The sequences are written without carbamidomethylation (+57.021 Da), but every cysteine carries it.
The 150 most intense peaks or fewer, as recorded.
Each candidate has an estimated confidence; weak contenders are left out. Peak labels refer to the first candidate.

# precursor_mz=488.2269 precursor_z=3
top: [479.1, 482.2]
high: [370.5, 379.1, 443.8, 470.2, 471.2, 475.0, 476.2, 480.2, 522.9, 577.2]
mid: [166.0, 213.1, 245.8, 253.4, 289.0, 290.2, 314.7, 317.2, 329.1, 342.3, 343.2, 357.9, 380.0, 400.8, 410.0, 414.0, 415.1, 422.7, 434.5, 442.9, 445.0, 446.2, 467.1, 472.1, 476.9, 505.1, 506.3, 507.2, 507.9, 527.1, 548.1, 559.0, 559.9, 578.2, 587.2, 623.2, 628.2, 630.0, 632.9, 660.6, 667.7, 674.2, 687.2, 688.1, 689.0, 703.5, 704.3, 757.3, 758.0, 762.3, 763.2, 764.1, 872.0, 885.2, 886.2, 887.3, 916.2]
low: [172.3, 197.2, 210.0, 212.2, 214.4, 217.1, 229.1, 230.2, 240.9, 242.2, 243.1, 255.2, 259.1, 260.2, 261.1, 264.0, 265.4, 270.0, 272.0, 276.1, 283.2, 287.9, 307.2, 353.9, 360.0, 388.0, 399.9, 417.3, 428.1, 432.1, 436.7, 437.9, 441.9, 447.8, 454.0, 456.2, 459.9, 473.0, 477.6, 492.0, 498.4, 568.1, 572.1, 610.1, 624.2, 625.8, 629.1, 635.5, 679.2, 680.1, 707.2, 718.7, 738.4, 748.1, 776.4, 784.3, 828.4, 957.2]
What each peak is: 290.2 [y2]; 379.1 [b7²⁺]; 443.8 [b8²⁺]; 470.2 [b9-H2O²⁺]; 479.1 [b9²⁺]; 482.2 [precursor-H2O³⁺]; 506.3 [y4]; 522.9 [b10²⁺]; 527.1 [b5]; 577.2 [y5]; 578.2 [y5+i]; 587.2 [b11²⁺]; 623.2 [y11-H2O²⁺]; 628.2 [b6]; 629.1 [b6+i]; 757.3 [b7]; 886.2 [b8]
Sequences that fit:
* KAPTETEEASEDR (0.99)
Modified residues: none | Formula: C58H95N17O27 | Theoretical neutral mass: 1461.6583 Da | Precursor error: +0.4 ppm | Intensity explained: 36% | Backbone bonds with an ion: 7 of 12 | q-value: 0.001 | Protein match: Uncharacterized protein (KP509_34G055000, A0A8T2QK62) | Species: Ceratopteris richardii | Observed mass: 1461.659 Da | Stretches of unproven order: K1-E5, D12-R13

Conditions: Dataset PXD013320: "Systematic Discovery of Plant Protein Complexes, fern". The sample under study is from Ceratopteris richardii. The sample: run type: fraction series; material: frond extract; extract: native extract, size exclusion chromatography. Digestion was done with trypsin. Instrument: Orbitrap Fusion. Fragments were measured at unit resolution, so match them within 0.5 m/z.